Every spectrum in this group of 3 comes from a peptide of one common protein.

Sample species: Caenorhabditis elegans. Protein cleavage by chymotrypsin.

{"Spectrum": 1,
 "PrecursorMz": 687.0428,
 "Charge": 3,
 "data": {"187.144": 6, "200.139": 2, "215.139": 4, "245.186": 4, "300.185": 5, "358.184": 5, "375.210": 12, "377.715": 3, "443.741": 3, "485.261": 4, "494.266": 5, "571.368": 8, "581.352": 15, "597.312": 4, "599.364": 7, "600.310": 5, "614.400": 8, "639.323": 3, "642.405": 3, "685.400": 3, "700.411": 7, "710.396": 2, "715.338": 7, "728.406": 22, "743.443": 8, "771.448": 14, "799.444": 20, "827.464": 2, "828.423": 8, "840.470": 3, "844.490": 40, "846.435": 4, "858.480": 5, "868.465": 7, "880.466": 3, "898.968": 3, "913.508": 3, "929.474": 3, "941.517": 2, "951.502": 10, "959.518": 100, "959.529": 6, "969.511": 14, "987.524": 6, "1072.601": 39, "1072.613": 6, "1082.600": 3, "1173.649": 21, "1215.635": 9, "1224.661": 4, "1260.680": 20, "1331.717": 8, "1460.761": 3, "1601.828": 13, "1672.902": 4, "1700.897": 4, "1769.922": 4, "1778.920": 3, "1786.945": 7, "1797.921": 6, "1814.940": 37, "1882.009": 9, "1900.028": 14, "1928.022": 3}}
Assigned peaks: y2+ +LL at 245.186; y5+ +RVN at 614.400; y6+ +E at 743.443; y7+ +T at 844.490; y8+ +D at 959.518; y9+ +I at 1072.601; y10+ +T at 1173.649; y11+ +S at 1260.680; y12+ +A at 1331.717; y13+ +E at 1460.761; b3+ +RNS at 358.184; b5+ +KL at 599.364; b5++ at 300.185; b6+ +E at 728.406; b7+ +A at 799.444; b8++ +S at 443.741; b9+ +T at 987.524; b9++ at 494.266; b11+ +ID at 1215.635; b14+ +TER at 1601.828; b15+ +V at 1700.897; b16+ +N at 1814.940; b17+ +L at 1928.022; y7-NH3+ at 827.464; b5-H2O+ at 581.352; b6-H2O+ at 710.396; b8-H2O+ at 868.465; b9-H2O+ at 969.511; b9-H2O++ at 485.261; b10-H2O+ at 1082.600; b16-NH3+ at 1797.921; b16-H2O++ at 898.968; a5+ at 571.368; a6+ at 700.411; a7+ at 771.448; a9+ at 959.529; a15+ at 1672.902; a16+ at 1786.945; a17+ at 1900.028; int TI-CO at 187.144; int TI at 215.139
Best match: RNSKLEASTIDTERVNLL
Conf.: confident
Alternatives: none close

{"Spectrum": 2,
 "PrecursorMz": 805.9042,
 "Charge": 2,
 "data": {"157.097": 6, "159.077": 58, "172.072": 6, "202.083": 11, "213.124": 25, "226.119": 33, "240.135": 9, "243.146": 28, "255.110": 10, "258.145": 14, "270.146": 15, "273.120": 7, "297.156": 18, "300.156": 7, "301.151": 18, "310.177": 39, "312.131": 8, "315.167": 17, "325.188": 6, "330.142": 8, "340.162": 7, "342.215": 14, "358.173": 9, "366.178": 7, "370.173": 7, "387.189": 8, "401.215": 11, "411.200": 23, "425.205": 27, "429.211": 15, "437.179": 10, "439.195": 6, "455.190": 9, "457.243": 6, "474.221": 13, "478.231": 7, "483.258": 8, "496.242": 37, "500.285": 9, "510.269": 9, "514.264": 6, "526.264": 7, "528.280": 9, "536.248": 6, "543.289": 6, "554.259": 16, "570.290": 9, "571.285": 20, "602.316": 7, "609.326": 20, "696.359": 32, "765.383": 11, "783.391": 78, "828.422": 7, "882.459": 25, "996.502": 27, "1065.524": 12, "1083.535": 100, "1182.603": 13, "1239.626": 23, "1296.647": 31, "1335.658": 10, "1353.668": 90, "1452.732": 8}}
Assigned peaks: y2+ +KY at 310.177; y3+ +D at 425.205; y4+ +A at 496.242; y5+ +L at 609.326; y6+ +S at 696.359; y7+ +S at 783.391; y8+ +V at 882.459; y9+ +N at 996.502; y10+ +S at 1083.535; y11+ +V at 1182.603; y12+ +G at 1239.626; y13+ +G at 1296.647; y14+ +G at 1353.668; y15+ +V at 1452.732; b2+ +SA at 159.077; b3+ +V at 258.145; b4+ +G at 315.167; b6+ +GG at 429.211; b7+ +V at 528.280; b10+ +SNV at 828.422; y4-H2O+ at 478.231; y7-H2O+ at 765.383; y10-H2O+ at 1065.524; y14-H2O+ at 1335.658; b3-H2O+ at 240.135; b4-H2O+ at 297.156; b6-H2O+ at 411.200; b7-H2O+ at 510.269; a6+ at 401.215; a7+ at 500.285; int VG at 157.097; int GGG at 172.072; int SN at 202.083; int LAD at 300.156; int VSN at 301.151; int GVSN at 358.173; int SLAD at 387.189
Best match: SAVGGGVSNVSSLADKY
Conf.: confident
Alternatives: none close

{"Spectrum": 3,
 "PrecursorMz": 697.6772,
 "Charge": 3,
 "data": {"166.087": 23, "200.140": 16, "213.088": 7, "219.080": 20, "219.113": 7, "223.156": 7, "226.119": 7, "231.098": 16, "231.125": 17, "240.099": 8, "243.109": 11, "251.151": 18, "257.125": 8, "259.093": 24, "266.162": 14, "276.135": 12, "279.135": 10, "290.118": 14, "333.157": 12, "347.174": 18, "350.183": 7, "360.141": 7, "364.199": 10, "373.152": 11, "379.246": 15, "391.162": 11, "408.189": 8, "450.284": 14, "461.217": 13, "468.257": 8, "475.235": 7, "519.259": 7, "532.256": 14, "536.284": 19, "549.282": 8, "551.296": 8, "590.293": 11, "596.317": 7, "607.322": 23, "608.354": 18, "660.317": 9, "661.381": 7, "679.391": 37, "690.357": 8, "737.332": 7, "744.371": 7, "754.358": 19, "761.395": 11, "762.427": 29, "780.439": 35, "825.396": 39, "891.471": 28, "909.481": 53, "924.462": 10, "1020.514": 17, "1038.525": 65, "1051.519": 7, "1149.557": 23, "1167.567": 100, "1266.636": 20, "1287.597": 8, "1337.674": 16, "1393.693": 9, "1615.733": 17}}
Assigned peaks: y1+ +F at 166.087; y3+ +NQ at 408.189; y4+ +K at 536.284; y5+ +A at 607.322; y6+ +M[+15.9949] at 754.358; y7+ +A at 825.396; y8+ +V at 924.462; b2+ +KH at 266.162; b3+ +L at 379.246; b4+ +A at 450.284; b6+ +SA at 608.354; b7+ +A at 679.391; b8+ +T at 780.439; b9+ +E at 909.481; b10+ +E at 1038.525; b11+ +E at 1167.567; b12+ +V at 1266.636; b13+ +A at 1337.674; y2-H2O+ at 276.135; y3-NH3+ at 391.162; y4-NH3+ at 519.259; y5-NH3+ at 590.293; y6-CH4SO+ at 690.357; y6-NH3+ at 737.332; y7-CH4SO+ at 761.395; b7-H2O+ at 661.381; b8-H2O+ at 762.427; b9-H2O+ at 891.471; b10-H2O+ at 1020.514; b11-H2O+ at 1149.557; int AK at 200.140; int TE-H2O at 213.088; int AM[+15.9949] at 219.080; int HL-CO at 223.156; int TE at 231.098; int NQ at 243.109; int HL at 251.151; int EE at 259.093; int AM[+15.9949]A at 290.118; int M[+15.9949]AK at 347.174; int TEE at 360.141; int M[+15.9949]AKN at 461.217
Best match: KHLASAATEEEVAM[+15.9949]AKNQF
Conf.: confident
Alternatives: none close

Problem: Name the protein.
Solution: Cytochrome b-c1 complex subunit 1, mitochondrial (ucr-1, P98080).

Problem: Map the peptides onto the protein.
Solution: RNSKLEASTIDTERVNLL (142-159), SAVGGGVSNVSSLADKY (222-238), KHLASAATEEEVAMAKNQF (368-386).

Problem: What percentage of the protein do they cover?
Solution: They cover 11% of the protein, 54 of its 471 residues.